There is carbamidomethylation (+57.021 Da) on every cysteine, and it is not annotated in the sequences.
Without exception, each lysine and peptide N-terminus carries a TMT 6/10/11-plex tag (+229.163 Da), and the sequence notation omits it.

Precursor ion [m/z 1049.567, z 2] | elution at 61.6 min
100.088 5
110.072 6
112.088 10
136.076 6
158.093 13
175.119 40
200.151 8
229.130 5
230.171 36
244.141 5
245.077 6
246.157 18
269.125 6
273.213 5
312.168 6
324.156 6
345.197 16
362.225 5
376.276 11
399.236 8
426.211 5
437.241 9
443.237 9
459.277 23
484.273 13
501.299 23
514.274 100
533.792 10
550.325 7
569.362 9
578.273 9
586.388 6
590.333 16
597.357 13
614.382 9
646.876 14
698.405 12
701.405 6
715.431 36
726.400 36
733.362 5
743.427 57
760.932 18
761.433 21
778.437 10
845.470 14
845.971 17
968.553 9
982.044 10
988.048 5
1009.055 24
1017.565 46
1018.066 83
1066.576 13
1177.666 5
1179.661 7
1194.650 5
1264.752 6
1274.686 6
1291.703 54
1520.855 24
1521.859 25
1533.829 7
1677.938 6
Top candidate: DRLEPPELILDANM[+15.9949]AR (0.99)
Modifications: oxidation on M14
Elemental formula: C87[13C]4H153N24[15N]O29S
Monoisotopic mass: 2097.1091 Da
Bond coverage: 10 of 15
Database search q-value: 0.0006
Protein: Titin (Ttn, A2ASS6)
Location: 19000-19015
Order taken from the database: P5-E7, L10-D11, A12-M14
Peak annotations:
mz,ion
112.09,imm R-NH3
158.09,y1-NH3+
175.12,y1+
229.13,y2-NH3+
230.17,cleaved tag
246.16,y2+
324.16,int EPP
345.20,b1+
399.24,int RLE
437.24,int LEPP
443.24,y4-CH4SO+
484.27,b2-NH3+
501.30,b2+
514.27,y5-CH4SO+
550.33,int PPELI
578.27,y5+
586.39,a3+
590.33,b8++
597.36,b3-NH3+
614.38,b3+
646.88,b9++
715.43,a4+
726.40,b4-NH3+
743.43,b4+
760.93,b11++
761.43,b11++ 13C
968.55,y9-CH4SO+
1017.57,precursor-CH4SO++
1018.07,precursor-CH4SO++ 13C
1066.58,b7+
1179.66,b8+
1194.65,y11-CH4SO+
1291.70,y12-CH4SO+
1520.86,b11+
1521.86,b11+ 13C
1533.83,y14-CH4SO+

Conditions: The biological material was derived from Mus musculus. Conditions of this sample: material: skeletal muscle. The peptides come from proteins digested with trypsin. Mass spectrometer used: Q Exactive HF.